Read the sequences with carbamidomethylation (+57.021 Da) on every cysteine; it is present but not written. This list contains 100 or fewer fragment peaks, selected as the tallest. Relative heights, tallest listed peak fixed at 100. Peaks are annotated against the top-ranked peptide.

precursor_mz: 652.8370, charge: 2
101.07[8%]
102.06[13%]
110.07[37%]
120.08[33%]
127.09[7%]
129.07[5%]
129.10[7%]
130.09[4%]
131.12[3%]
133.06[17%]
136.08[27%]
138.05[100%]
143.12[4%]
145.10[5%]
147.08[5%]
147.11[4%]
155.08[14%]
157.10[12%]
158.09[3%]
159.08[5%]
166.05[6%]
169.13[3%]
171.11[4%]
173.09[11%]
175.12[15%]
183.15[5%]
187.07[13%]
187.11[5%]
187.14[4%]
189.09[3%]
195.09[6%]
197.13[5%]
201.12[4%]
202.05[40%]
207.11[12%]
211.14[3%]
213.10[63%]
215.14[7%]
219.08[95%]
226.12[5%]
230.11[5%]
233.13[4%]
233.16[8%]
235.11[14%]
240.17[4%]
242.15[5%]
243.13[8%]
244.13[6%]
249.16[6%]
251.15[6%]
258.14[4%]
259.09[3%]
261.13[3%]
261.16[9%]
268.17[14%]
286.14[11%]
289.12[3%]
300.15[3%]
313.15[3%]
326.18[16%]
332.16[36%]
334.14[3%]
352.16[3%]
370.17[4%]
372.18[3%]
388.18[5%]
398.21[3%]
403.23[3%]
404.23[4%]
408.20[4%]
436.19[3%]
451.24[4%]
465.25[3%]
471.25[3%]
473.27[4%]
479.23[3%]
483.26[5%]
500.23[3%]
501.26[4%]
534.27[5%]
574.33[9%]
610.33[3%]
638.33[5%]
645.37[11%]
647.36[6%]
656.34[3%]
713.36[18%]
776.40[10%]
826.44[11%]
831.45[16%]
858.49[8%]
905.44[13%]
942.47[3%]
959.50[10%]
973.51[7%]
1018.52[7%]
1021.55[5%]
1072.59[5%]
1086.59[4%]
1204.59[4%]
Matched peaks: y2 at 213.10, y3 at 326.18, y7 at 656.34, y8 at 713.36, y9 at 826.44, y10 at 973.51, y11 at 1086.59, b2 at 219.08, b3 at 332.16, b4 at 479.23, y2-H2O at 195.09, y7-H2O at 638.33, b2-CH4SO at 155.08, b3-CH4SO at 268.17, a4 at 451.24, int(GSV-H2O) at 226.12, int(GSV) at 244.13, int(LGS) at 258.14, int(GSGS) at 289.12, int(M[+15.9949]LF) at 408.20, immonium H at 110.07, immonium F at 120.08
Proposed sequence: AM[+15.9949]LFLGSGSVIHG
Confidence in the match: confident, 99%
Modified residues: oxidation on M2; Monoisotopic mass: 1303.6595 Da; Precursor mass error: -0.0 ppm; Cleavages seen: 7 of 12; Measured neutral mass: 1303.659 Da; Peptide ends: one end was not made by the enzyme; Order not shown by the fragments: A1-M2, S7-V10, H12-G13

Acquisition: The sample under study is from Synechococcus elongatus PCC 7942 = FACHB-805. Sample conditions: strain: PCC 7942; material: isolated thylakoid membranes; genotype: wild type; medium: BG11; treatment: growth light (40 µmol photons m-2 s-1); time: 14 days. Digested with trypsin. The mass spectrometer was Q Exactive.